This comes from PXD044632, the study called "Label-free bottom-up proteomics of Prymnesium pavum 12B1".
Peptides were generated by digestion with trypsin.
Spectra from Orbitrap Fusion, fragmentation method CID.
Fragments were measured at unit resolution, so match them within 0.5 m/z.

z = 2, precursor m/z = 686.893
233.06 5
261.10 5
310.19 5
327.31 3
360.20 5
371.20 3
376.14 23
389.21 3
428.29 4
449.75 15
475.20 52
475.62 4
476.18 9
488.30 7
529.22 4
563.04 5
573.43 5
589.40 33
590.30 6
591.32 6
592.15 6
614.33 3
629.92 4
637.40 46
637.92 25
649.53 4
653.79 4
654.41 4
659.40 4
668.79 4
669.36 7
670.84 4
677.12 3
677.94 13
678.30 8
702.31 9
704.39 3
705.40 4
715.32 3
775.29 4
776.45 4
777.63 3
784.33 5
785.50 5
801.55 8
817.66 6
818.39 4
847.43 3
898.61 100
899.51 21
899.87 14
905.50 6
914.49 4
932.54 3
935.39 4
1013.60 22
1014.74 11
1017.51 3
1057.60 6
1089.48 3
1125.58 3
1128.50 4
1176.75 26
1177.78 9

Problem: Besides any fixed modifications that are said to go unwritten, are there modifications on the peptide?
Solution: No, none.

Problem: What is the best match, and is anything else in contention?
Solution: VPYDPLVTVITR
Confidence in the match: firm, 98%

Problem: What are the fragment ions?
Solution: b3 (360.20) | y3-H2O (371.20) | y3 (389.21) | y8++ (449.75) | b4 (475.20) | y4 (488.30) | y5 (589.40) | y5 M+1 (590.30) | y11++ (637.40) | precursor-H2O++ (677.94) | y7 (801.55) | y8 (898.61) | y8 M+1 (899.51) | y9 (1013.60) | y9 M+1 (1014.74) | y10 (1176.75) | y10 M+1 (1177.78)

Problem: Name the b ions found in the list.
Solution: b3 and b4.